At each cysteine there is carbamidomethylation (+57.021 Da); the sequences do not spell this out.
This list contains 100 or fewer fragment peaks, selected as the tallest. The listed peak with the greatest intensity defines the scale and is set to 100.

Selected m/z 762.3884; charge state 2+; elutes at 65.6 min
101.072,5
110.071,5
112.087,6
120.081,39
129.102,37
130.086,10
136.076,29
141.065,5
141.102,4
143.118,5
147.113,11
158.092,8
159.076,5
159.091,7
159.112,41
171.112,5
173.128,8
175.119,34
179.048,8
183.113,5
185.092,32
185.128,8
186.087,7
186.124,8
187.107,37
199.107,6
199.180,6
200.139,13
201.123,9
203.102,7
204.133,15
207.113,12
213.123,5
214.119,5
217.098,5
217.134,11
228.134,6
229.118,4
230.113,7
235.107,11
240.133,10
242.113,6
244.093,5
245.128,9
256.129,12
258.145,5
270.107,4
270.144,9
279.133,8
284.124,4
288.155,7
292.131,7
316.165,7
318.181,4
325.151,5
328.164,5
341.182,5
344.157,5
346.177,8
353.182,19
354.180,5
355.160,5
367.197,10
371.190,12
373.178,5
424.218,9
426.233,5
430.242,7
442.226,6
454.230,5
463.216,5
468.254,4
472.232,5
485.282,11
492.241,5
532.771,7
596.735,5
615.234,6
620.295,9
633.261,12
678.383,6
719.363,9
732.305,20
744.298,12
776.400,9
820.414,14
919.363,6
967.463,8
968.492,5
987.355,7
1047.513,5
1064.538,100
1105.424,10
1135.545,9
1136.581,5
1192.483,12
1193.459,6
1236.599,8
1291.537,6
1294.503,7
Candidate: SVTTAPFTVQTSER
Reliability: very strong
Mods: none
Matched intensity: 37%
Neutral mass: 1522.762 Da
Cleavage: one end was not made by the enzyme
Order not fixed by the main ion series: S1-V2, T4-A5, P6-F7, T11-E13
Explained peaks:
ion	m/z
imm(Q)	101.072
imm(R-NH3)	112.087
imm(F)	120.081
y1-NH3	158.092
a2	159.112
y1	175.119
b2	187.107
b3-H2O	270.144
b3	288.155
int(APF)	316.165
int(PFT-H2O)	328.164
int(PFT)	346.177
b4-H2O	371.190
y3-H2O	373.178
b5-H2O	442.226
y4	492.241
y9 2+	532.771
y5	620.295
y6	719.363
y7	820.414
y9-NH3	1047.513
y9	1064.538
y11	1236.599

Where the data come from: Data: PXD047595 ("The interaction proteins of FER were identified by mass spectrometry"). The biological material was derived from Arabidopsis thaliana. Bead-bound IP proteins denatured in GdmCl, filter-aided (10 kDa) trypsin digestion, C18 StageTip desalting; nano-LC C18 90 min gradient on Q Exactive Plus, top-20 DDA HCD. Sample conditions: genotype: FER-GFP transgenic; treatment: FER-GFP pull-down. Enzyme: trypsin. Spectra were acquired by HCD fragmentation; the instrument was Q Exactive Plus.